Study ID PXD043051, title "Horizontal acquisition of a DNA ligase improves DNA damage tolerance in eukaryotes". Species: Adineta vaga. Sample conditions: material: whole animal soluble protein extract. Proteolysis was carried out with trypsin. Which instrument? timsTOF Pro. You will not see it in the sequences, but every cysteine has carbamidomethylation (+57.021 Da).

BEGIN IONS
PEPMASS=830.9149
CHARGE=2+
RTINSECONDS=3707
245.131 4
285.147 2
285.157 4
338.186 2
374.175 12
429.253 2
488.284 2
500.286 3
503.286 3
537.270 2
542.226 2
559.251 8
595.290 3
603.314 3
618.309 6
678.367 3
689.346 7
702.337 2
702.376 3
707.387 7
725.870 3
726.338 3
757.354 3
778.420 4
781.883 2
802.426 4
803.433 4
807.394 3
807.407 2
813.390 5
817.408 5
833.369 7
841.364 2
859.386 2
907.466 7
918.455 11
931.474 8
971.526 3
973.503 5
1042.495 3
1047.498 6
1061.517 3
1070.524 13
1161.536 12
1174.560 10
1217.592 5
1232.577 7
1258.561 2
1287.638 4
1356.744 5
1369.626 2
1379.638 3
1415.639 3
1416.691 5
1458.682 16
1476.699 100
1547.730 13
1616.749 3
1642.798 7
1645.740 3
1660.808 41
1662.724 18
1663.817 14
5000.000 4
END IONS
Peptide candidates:
1. LAPFANETDVDEALR [0.99]
PTMs: none | Chemical formula: C72H113N19O26 | Precursor neutral mass: 1659.815 Da | Residues the ladder does not order: E12-R15
Assigned peaks: y(4) = 488.284; y(5) = 603.314; y(6) = 702.376; y(7) = 817.408; y(8) = 918.455; y(9) = 1047.498; y(10) = 1161.536; y(11) = 1232.577; y(12) = 1379.638; y(13) = 1476.699; y(14) = 1547.730; b(4) = 429.253; b(5) = 500.286; y(13)-H2O = 1458.682; b(7)-NH3 = 726.338; int PF = 245.131; int PFANE = 559.251